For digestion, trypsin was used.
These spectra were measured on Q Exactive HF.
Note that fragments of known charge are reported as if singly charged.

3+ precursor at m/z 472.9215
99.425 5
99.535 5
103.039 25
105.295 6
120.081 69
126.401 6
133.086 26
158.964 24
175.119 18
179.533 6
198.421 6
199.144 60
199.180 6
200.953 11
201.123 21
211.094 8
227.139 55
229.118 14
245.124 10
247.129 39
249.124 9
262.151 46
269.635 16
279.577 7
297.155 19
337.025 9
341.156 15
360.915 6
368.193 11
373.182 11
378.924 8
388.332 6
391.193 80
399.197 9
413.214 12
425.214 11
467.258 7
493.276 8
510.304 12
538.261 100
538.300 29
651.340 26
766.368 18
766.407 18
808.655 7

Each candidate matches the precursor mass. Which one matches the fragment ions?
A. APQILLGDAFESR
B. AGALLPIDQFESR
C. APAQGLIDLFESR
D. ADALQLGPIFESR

It's C: APAQGLIDLFESR. In terms of matched b and y ions, the counts are 6 for A, 5 for B, 11 for C and 7 for D.

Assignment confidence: confident, 99%
Peaks accounted for:
| m/z | ion |
|---|---|
| 120.081 | immonium F |
| 175.119 | y1 |
| 201.123 | internal-ID-CO |
| 229.118 | internal-ID |
| 245.124 | y2-NH3 |
| 262.151 | y2 |
| 269.635 | y4^2+ |
| 297.155 | internal-PAQ |
| 368.193 | b4 |
| 373.182 | y3-H2O |
| 391.193 | y3 |
| 425.214 | b5 |
| 467.258 | internal-PAQGL |
| 510.304 | a6 |
| 538.261 | y4 |
| 538.300 | b6 |
| 651.340 | y5 |
| 766.368 | y6 |
| 766.407 | b8 |